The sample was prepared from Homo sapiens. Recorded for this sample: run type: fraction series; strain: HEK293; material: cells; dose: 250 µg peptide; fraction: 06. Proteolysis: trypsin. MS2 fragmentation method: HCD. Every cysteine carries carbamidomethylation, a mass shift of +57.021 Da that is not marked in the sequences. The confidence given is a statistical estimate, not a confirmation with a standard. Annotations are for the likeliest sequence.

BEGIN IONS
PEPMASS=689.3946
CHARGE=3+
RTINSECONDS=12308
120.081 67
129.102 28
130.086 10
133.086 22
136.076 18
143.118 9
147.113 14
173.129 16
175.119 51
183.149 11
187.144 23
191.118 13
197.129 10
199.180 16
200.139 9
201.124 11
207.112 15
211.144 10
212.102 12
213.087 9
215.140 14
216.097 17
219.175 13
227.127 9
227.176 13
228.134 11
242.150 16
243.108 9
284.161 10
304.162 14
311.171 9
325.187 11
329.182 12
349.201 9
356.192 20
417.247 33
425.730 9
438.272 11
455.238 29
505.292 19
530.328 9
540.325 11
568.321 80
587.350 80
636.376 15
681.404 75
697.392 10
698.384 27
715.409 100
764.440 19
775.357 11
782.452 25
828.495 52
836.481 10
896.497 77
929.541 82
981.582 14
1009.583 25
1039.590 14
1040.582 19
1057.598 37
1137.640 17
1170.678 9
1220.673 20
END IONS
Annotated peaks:
175.119 → y1
304.162 → y2
417.247 → y3
530.328 → y4
587.350 → y5
715.409 → y6
828.495 → y7
929.541 → y8
1057.598 → y9
1170.678 → y10
681.404 → b6
782.452 → b7
896.497 → b8
1009.583 → b9
1137.640 → b10
697.392 → y6-H2O
698.384 → y6-NH3
349.201 → y6-H2O(2+)
1039.590 → y9-H2O
1040.582 → y9-NH3
764.440 → b7-H2O
1220.673 → b11-H2O
187.144 → int LT-CO
197.129 → int LT-H2O
199.180 → int LL-CO
200.139 → int NL-CO
215.140 → int LT
216.097 → int TN
227.176 → int LL
228.134 → int NL
242.150 → int LQ
243.108 → int QN
311.171 → int LTN-H2O
329.182 → int LTN
356.192 → int QNL
Rank 1: (+42.01)-GQNLLLTNLQTIQGILER 0.90
Modified residues: acetylation on the N-terminus
Chemical formula: C90H156N26O29
Mass error: +4.3 ppm
Bonds covered: 12 of 17
Protein match: Nucleoprotein TPR (TPR, P12270)
Position in protein: 811-828
Taxon: Homo sapiens
Measured neutral mass: 2065.162 Da